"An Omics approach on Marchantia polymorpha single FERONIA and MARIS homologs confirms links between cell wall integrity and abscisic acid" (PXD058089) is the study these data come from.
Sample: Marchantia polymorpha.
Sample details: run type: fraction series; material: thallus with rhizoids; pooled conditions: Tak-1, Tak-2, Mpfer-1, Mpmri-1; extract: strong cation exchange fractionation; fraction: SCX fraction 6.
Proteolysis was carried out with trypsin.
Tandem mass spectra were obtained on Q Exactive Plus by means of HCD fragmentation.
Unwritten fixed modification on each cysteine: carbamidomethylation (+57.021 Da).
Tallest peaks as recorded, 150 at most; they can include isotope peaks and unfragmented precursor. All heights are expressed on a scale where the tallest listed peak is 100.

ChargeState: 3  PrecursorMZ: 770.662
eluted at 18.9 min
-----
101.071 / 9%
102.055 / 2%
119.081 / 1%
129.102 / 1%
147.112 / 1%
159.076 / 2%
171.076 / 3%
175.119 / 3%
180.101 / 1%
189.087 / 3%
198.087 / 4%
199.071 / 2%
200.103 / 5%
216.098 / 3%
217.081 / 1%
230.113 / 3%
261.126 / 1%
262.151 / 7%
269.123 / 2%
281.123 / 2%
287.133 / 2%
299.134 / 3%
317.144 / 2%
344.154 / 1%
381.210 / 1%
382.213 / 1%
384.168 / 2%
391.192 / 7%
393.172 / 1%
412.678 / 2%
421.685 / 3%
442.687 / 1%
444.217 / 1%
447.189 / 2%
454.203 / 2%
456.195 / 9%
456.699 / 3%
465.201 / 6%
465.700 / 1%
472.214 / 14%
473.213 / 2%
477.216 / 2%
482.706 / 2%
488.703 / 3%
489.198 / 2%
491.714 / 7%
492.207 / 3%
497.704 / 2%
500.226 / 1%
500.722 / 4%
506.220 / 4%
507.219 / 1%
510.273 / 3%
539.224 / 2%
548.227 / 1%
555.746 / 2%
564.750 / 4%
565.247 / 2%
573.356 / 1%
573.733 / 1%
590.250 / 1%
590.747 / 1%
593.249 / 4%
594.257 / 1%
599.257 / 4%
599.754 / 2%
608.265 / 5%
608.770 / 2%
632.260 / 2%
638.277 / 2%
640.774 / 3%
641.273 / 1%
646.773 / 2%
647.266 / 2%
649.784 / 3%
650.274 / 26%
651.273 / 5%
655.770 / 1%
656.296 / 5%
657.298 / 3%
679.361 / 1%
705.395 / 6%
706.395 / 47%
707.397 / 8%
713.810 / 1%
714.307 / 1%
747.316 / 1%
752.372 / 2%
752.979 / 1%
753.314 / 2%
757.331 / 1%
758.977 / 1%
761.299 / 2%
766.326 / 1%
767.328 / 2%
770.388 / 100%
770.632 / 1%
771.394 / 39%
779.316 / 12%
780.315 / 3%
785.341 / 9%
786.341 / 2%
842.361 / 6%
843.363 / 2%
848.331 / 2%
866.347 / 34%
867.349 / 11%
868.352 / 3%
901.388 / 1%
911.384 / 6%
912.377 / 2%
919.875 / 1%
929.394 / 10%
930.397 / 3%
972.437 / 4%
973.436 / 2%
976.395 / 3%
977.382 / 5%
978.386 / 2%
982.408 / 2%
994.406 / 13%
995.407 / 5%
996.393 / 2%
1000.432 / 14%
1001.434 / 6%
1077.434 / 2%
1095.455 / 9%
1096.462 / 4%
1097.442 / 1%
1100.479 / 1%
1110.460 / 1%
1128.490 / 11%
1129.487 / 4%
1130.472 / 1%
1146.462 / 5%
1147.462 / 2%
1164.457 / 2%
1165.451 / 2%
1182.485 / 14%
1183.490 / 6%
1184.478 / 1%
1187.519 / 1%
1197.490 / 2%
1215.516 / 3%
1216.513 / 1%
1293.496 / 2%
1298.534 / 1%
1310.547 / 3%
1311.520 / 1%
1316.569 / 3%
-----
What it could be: {"ERGEPSEGSAQSTQSEGSDESR": "very high"}
Mods: none
Chemical formula: C87H140N30O44
Calculated mass: 2308.9640 Da
Measured neutral mass: 2308.964 Da
Residues whose order the peaks leave open: E1-E4, P5-S6
Identified fragments:
| m/z | ion |
|---|---|
| 175.12 | y1 +R |
| 262.15 | y2 +S |
| 391.19 | y3 +E |
| 506.22 | y4 +D |
| 593.25 | y5 +S |
| 650.27 | y6 +G |
| 779.32 | y7 +E |
| 866.35 | y8 +S |
| 994.41 | y9 +Q |
| 497.70 | y9²⁺ |
| 1095.46 | y10 +T |
| 548.23 | y10²⁺ |
| 1182.49 | y11 +S |
| 1310.55 | y12 +Q |
| 655.77 | y12²⁺ |
| 919.88 | y18²⁺ |
| 472.21 | b4 |
| 656.30 | b6 +PS |
| 785.34 | b7 +E |
| 393.17 | b7²⁺ |
| 842.36 | b8 +G |
| 421.69 | b8²⁺ |
| 929.39 | b9 +S |
| 465.20 | b9²⁺ |
| 1000.43 | b10 +A |
| 500.72 | b10²⁺ |
| 1128.49 | b11 +Q |
| 564.75 | b11²⁺ |
| 1215.52 | b12 +S |
| 608.27 | b12²⁺ |
| 1316.57 | b13 +T |
| 766.33 | b15²⁺ +QS |
| 489.20 | y4-NH3 |
| 632.26 | y6-H2O |
| 761.30 | y7-H2O |
| 848.33 | y8-H2O |
| 976.40 | y9-H2O |
| 977.38 | y9-NH3 |
| 488.70 | y9-H2O²⁺ |
| 1077.43 | y10-H2O |
| 539.22 | y10-H2O²⁺ |
| 1165.45 | y11-NH3 |
| 646.77 | y12-H2O²⁺ |
| 647.27 | y12-NH3²⁺ |
| 269.12 | b2-NH3 |
| 454.20 | b4-H2O |
| 767.33 | b7-H2O |
| 384.17 | b7-H2O²⁺ |
| 412.68 | b8-H2O²⁺ |
| 911.38 | b9-H2O |
| 912.38 | b9-NH3 |
| 456.20 | b9-H2O²⁺ |
| 491.71 | b10-H2O²⁺ |
| 492.21 | b10-NH3²⁺ |
| 555.75 | b11-H2O²⁺ |
| 599.26 | b12-H2O²⁺ |
| 649.78 | b13-H2O²⁺ |
| 713.81 | b14-H2O²⁺ |
| 757.33 | b15-H2O²⁺ |
| 102.06 | a1 |
| 444.22 | a4 |
| 972.44 | a10 |
| 1187.52 | a12 |
| 159.08 | internal SA |
| 171.08 | internal ST-H2O |
| 189.09 | internal ST |
| 198.09 | internal QS-H2O |
| 199.07 | internal SE-H2O |
| 200.10 | internal AQ |
| 216.10 | internal QS |
| 217.08 | internal SE |
| 230.11 | internal TQ |
| 287.13 | internal SAQ |
| 299.13 | internal QST-H2O |
| 317.14 | internal QST |
| 344.15 | internal GSAQ |
| 101.07 | Q immonium |
| 456.70 | b9-H2O²⁺+i |
| 465.70 | b9²⁺+i |
| 507.22 | y4+i |
| 565.25 | b11²⁺+i |
| 594.26 | y5+i |
| 599.75 | b12-H2O²⁺+i |
| 608.77 | b12²⁺+i |
| 651.27 | y6+i |
| 657.30 | b6+i |
| 714.31 | b14-H2O²⁺+i |
| 780.32 | y7+i |
| 786.34 | b7+i |
| 843.36 | b8+i |
| 867.35 | y8+i |
| 868.35 | y8+2i |
| 930.40 | b9+i |
| 973.44 | a10+i |
| 978.39 | y9-NH3+i |
| 995.41 | y9+i |
| 1001.43 | b10+i |
| 1096.46 | y10+i |
| 1129.49 | b11+i |
| 1183.49 | y11+i |
| 1216.51 | b12+i |